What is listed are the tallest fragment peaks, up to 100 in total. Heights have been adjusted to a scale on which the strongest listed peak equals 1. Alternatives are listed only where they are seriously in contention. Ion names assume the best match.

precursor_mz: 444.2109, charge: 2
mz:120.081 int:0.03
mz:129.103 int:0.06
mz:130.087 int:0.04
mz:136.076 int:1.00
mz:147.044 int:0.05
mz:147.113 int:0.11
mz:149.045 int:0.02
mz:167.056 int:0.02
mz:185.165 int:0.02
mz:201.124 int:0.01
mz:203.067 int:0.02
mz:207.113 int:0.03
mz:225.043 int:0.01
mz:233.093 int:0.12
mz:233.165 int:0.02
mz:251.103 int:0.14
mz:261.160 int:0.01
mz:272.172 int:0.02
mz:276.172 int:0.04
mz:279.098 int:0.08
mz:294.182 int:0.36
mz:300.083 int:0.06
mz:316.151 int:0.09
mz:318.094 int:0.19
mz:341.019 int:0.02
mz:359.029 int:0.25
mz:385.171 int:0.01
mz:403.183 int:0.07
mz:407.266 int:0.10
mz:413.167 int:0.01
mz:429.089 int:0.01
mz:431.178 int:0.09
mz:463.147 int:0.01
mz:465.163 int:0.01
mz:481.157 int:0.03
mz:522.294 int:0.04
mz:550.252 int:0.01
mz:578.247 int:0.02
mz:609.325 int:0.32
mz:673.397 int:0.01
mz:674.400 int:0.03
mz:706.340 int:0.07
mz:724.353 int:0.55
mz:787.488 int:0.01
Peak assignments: 147.113 y1 | 294.182 y2 | 407.266 y3 | 522.294 y4 | 609.325 y5 | 724.353 y6 | 279.098 b2 | 481.157 b4 | 129.103 y1-H2O | 130.087 y1-NH3 | 276.172 y2-H2O | 706.340 y6-H2O | 463.147 b4-H2O | 251.103 a2 | 203.067 int. DS | 233.165 int. IF-CO | 261.160 int. IF | 300.083 int. DSD-H2O | 316.151 int. SDI | 318.094 int. DSD | 431.178 int. DSDI | 120.081 imm F | 136.076 imm Y
Leading candidate: YDSDIFK
How sure: very strong, 99%
Modified residues: none
Share of listed intensity explained: 82%
Bonds covered: 6 of 6
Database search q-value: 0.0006

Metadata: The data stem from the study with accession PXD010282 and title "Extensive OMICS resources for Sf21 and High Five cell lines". The study covers Spodoptera frugiperda and Trichoplusia ni. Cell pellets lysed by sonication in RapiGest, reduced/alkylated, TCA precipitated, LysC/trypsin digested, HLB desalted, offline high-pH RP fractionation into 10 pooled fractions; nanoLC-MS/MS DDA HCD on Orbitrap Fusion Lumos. Conditions of this sample: strain: High Five; material: cells; extract: tryptic peptides, high pH reversed-phase prefractionated; method: MaxQuant Andromeda peak list, HCD FTMS. The peptides result from digestion with trypsin. Fragments with a clear isotope pattern were recalculated as singly charged ions.